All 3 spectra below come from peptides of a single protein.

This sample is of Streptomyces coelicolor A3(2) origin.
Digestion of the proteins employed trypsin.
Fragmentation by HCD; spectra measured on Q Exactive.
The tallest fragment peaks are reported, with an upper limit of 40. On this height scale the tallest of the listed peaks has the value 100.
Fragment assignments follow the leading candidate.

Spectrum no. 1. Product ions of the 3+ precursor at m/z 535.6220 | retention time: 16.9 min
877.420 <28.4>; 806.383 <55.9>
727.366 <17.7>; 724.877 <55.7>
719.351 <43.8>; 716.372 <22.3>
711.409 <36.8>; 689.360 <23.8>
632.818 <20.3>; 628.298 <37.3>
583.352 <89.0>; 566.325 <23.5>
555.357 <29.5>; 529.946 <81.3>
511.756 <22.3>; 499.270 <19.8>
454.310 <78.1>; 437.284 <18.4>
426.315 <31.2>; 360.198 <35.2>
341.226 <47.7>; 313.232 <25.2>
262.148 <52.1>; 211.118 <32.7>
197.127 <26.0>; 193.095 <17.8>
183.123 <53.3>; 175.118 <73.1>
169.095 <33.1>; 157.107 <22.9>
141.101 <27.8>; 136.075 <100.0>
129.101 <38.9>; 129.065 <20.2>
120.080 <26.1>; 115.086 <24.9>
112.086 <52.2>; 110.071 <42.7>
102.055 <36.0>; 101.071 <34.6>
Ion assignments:
101.071,imm. Q
102.055,imm. E
112.086,imm. R-NH3
136.075,imm. Y
157.107,y1-H2O
175.118,y1
211.118,b2-NH3
313.232,a3
341.226,b3
360.198,y3
426.315,a4
437.284,b4-NH3
454.310,b4
499.270,y4-NH3
511.756,y9++
529.946,prec-NH3+++
555.357,a5
566.325,b5-NH3
583.352,b5
632.818,y11++
689.360,y12++
711.409,b6
716.372,y13-NH3++
719.351,y6-NH3
724.877,y13++
806.383,y7-NH3
877.420,y8-NH3
Call: RAILEQASGYRGQR, very high

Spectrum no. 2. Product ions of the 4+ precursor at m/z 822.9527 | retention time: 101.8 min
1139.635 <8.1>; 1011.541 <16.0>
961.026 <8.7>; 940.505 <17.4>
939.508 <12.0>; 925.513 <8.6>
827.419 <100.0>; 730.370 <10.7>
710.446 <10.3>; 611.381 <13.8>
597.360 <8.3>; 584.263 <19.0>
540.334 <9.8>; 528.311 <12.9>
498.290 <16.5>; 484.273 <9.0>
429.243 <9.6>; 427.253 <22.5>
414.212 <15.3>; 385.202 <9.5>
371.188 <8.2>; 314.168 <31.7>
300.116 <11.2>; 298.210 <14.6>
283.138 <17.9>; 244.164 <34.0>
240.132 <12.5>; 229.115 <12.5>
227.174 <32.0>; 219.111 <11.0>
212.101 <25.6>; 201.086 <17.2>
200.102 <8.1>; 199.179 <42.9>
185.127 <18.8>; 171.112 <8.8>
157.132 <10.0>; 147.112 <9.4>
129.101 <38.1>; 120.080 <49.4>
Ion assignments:
120.080,imm. F
129.101,y1-H2O
147.112,y1
157.132,int. LA-CO
171.112,int. AV
185.127,int. LA
199.179,a2
200.102,int. AQ
201.086,int. AE
212.101,int. PN
219.111,int. AF
227.174,b2
229.115,int. VE
244.164,y2
283.138,int. PNA
298.210,b3
300.116,int. PSD
314.168,int. LAE
414.212,y8++
427.253,b4
429.243,y4
528.311,y5
540.334,b5
584.263,int. PSDVNA
710.446,b7
730.370,y7
827.419,y8
925.513,y18++
939.508,b9
940.505,y9
961.026,y19++
1011.541,y10
1139.635,y11
Call: ILAELAVNDPNAFAALVEVAQKALPSDVNAPK, high

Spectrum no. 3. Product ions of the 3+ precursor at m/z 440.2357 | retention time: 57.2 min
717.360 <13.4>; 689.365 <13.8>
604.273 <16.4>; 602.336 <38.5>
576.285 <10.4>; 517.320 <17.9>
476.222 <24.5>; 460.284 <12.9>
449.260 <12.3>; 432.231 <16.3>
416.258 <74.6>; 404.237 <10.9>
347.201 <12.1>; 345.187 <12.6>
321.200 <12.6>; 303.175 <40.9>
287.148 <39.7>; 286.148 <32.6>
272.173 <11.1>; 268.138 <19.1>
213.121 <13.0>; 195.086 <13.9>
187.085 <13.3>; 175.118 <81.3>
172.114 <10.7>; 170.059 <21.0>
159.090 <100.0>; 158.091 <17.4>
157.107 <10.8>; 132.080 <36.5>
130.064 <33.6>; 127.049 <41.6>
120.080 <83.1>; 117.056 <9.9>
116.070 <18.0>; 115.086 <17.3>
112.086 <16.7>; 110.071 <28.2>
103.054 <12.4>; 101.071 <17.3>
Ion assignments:
101.071,imm. Q
112.086,imm. R-NH3
120.080,imm. F
157.107,y1-H2O
158.091,y1-NH3
159.090,imm. W
175.118,y1
286.148,y2-NH3
303.175,y2
416.258,y3
432.231,int. FRQ
476.222,b4
576.285,a5
602.336,y4
604.273,b5
689.365,a6
717.360,b6
Call: GDFRQLWIQR, very high

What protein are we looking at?
Large ribosomal subunit protein bL20 (rplT, O88058).

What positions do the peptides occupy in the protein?
RAILEQASGYRGQR (15-28), GDFRQLWIQR (55-64), ILAELAVNDPNAFAALVEVAQKALPSDVNAPK (94-125).

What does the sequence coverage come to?
56 of 127 amino acid residues (44%).